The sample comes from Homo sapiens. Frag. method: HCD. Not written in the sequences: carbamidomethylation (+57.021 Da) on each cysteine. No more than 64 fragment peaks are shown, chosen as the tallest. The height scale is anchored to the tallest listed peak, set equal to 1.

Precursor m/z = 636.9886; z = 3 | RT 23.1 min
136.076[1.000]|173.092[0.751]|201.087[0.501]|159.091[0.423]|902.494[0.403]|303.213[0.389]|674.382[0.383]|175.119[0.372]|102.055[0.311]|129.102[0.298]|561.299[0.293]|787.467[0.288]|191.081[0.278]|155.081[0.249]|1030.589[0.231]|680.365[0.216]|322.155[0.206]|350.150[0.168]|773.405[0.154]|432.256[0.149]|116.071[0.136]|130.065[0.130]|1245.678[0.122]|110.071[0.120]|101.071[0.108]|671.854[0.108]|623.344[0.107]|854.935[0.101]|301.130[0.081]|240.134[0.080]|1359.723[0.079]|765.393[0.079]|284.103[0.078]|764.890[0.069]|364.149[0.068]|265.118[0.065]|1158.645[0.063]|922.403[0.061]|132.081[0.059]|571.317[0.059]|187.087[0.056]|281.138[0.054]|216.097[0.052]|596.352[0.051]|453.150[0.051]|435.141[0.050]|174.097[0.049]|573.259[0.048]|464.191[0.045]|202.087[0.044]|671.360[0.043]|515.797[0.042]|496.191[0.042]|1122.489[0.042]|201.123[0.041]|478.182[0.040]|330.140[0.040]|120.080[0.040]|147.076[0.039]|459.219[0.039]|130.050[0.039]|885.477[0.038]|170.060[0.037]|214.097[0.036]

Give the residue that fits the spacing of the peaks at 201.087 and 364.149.
Peak-to-peak difference 163.062; matches tyrosine (Y), residue mass 163.063.

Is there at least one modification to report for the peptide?
Reportable modification: yes; deamidation on Q13.

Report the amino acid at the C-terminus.
It is arginine (R).

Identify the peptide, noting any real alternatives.
AEYWNSQKDLLEQ[Deamidated]KR (0.99)

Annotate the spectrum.
Imm-Y at 136.076, a2 at 173.092, b2 at 201.087, Imm-W at 159.091, y7 at 902.494, y2 at 303.213, y5 at 674.382, y1 at 175.119, Imm-E at 102.055, y4 at 561.299, y6 at 787.467, y8 at 1030.589, y11^2+ at 680.365, internal-YW-CO at 322.155, internal-YW at 350.150, y12^2+ at 773.405, y3 at 432.256, y10 at 1245.678, Imm-Q at 101.071, y11-NH3^2+ at 671.854, y10^2+ at 623.344, y13^2+ at 854.935, internal-WN at 301.130, y11 at 1359.723, y12-NH3^2+ isotope at 765.393, y12-NH3^2+ at 764.890, b3 at 364.149, y9 at 1158.645, y9-NH3^2+ at 571.317, internal-SQ at 216.097, a2 isotope at 174.097, internal-YWN at 464.191, b2 isotope at 202.087, y11-H2O^2+ at 671.360, y8^2+ at 515.797, b9 at 1122.489, internal-NSQ at 330.140, internal-SQKD at 459.219